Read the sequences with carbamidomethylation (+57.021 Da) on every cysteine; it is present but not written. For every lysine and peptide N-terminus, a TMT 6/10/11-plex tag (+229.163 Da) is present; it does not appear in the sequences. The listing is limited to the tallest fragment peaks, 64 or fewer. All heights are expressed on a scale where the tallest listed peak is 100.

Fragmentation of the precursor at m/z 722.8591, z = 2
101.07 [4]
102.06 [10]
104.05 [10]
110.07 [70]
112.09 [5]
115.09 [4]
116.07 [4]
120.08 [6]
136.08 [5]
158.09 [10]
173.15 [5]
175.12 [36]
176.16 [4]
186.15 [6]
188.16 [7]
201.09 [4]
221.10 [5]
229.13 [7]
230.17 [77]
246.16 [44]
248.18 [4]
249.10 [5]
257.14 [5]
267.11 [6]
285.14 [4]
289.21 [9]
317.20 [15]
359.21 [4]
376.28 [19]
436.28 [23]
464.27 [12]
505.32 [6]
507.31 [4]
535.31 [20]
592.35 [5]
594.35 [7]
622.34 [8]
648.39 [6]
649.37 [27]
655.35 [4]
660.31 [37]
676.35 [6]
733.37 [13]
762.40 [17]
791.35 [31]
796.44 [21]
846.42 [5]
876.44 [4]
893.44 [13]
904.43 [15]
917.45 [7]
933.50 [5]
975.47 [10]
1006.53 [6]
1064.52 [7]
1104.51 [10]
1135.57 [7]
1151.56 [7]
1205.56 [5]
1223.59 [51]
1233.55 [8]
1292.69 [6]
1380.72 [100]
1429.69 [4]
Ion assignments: 175.12 y1, 246.16 y2, 676.35 y6, 317.20 b1, 464.27 b2, 535.31 b3, 622.34 b4, 158.09 y1-NH3, 229.13 y2-NH3, 846.42 y8-CH4SO, 917.45 y9-CH4SO, 1064.52 y10-CH4SO, 762.40 b6-CH4SO, 893.44 b7-CH4SO, 1006.53 b8-CH4SO, 1135.57 b9-CH4SO, 289.21 a1, 436.28 a2, 507.31 a3, 594.35 a4, 102.06 imm. E, 104.05 imm. M, 112.09 imm. R-NH3, 120.08 imm. F, 230.17 tag ion
Call: SFASM[Oxidation]GMLEAR - 95%
Mods: oxidation on M5 | Theoretical neutral mass: 1443.7053 Da | Mass error: -1.2 ppm | Protein match: Dipeptidyl peptidase 1 (CTSC, P53634) | Organism: Homo sapiens | Order not fixed by the main ion series: G6-E9

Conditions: The sample material stems from Homo sapiens. The protease used was trypsin. Instrument for these spectra: Q Exactive HF-X. Multiply charged fragments may be listed at their singly charged m/z, since the data were charge-deconvoluted.